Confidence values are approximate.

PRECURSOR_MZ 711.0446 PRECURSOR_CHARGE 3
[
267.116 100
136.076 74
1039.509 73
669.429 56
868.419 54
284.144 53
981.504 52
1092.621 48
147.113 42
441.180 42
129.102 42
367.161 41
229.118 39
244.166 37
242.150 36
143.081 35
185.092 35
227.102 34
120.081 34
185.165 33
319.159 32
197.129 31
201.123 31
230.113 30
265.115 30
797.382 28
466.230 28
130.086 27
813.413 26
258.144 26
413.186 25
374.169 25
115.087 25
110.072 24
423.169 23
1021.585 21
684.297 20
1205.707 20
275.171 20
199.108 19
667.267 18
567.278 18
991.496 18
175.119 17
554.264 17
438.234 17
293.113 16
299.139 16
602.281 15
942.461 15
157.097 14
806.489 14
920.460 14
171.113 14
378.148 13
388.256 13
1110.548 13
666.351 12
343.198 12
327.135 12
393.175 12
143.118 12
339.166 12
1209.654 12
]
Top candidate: AAVEYYTQIASQHPALLQK
Certainty: 99%
Calculated mass: 2130.1110 Da; Mass error: +0.5 ppm; Matched intensity: 36%; Protein match: Uncharacterized protein LOC118278665 (LOC118278665, A0A9R0ER42); Position in protein: 59-77; Protein's organism: Spodoptera frugiperda
Ion assignments: 136.076 = imm(Y); 1039.509 = b9; 669.429 = y6; 1092.621 = y10; 147.113 = y1; 129.102 = y1-H2O; 242.150 = b3; 143.081 = b2; 130.086 = y1-NH3; 258.144 = y2-NH3; 115.087 = a2; 110.072 = imm(H); 1021.585 = y9; 1205.707 = y11; 275.171 = y2; 806.489 = y7; 920.460 = b17-NH3(2+); 388.256 = y3; 1110.548 = b10; 343.198 = int. TQI; 393.175 = int. YTQ

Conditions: Species in the dataset: Spodoptera frugiperda and Trichoplusia ni. Sample details: strain: Sf21; material: cells; extract: tryptic peptides, high pH reversed-phase prefractionated; method: MaxQuant Andromeda peak list, HCD FTMS. The peptides come from proteins digested with trypsin. Processing: isotope clusters collapsed and converted to charge 1; other peaks left as measured.